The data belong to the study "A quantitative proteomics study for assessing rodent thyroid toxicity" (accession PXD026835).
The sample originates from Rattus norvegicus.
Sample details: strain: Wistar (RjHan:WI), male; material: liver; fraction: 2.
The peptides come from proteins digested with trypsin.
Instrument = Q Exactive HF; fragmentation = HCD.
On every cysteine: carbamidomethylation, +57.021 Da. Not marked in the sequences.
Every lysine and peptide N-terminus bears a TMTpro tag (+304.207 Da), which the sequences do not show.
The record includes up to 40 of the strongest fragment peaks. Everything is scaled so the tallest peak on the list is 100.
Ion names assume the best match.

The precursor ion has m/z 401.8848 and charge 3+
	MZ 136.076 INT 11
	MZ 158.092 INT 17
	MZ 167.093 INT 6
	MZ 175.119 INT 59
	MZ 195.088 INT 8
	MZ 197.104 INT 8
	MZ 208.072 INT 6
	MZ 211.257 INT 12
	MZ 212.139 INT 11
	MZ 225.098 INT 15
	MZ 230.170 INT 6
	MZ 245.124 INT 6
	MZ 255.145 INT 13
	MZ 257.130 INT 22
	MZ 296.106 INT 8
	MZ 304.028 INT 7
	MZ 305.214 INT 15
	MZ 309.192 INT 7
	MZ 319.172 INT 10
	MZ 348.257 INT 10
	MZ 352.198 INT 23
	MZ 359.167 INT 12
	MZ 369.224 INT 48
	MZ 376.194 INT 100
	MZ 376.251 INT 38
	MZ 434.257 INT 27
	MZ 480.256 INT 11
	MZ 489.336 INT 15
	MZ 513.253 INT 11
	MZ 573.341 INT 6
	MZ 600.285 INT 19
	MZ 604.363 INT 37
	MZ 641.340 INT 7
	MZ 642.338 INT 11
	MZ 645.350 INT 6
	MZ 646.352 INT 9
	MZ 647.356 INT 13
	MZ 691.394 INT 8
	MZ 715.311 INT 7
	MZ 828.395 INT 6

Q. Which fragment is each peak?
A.
* 175.12 = y1 +R
* 319.17 = y3 +GS
* 376.19 = y4 +G
* 513.25 = y5 +H
* 257.13 = y5^2
* 600.29 = y6 +S
* 715.31 = y7 +D
* 828.40 = y8 +L
* 376.25 = b1 +A
* 489.34 = b2 +L
* 604.36 = b3 +D
* 691.39 = b4 +S
* 158.09 = y1-17
* 245.12 = y2-17
* 359.17 = y4-17
* 348.26 = a1
* 167.09 = int. HG-28
* 195.09 = int. HG
* 197.10 = int. SH-28
* 225.10 = int. SH
* 305.21 = intact tag

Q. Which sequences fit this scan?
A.
#1 ALDSHGGSR, confident

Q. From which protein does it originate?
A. Asialoglycoprotein receptor 2 (Asgr2, P08290), residues 108 to 116.